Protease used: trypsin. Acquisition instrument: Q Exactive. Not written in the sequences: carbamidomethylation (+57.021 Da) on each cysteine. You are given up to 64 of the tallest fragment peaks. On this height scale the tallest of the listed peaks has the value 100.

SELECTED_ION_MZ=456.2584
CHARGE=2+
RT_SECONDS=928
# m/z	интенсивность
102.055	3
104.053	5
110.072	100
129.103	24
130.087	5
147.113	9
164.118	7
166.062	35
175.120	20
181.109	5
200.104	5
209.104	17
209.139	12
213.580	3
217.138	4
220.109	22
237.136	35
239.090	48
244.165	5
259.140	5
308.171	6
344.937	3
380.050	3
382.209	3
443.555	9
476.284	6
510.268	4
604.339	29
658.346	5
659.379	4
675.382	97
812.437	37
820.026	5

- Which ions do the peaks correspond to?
  y(1) +R 175.12 | y(4) +SIT 476.28 | y(5) +Q 604.34 | y(6) +A 675.38 | y(7) +H 812.44 | b(2) +VH 237.14 | b(3) +A 308.17 | y(2)-17 259.14 | y(6)-17 658.35 | a(2) 209.14 | internal HA-28 181.11 | internal AQ 200.10 | internal HA 209.10 | immonium H 110.07

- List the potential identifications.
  {"VHAQSITR": "99%"}

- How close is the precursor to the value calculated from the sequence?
  The error is +4.1 ppm, given a calculated m/z of 456.2565.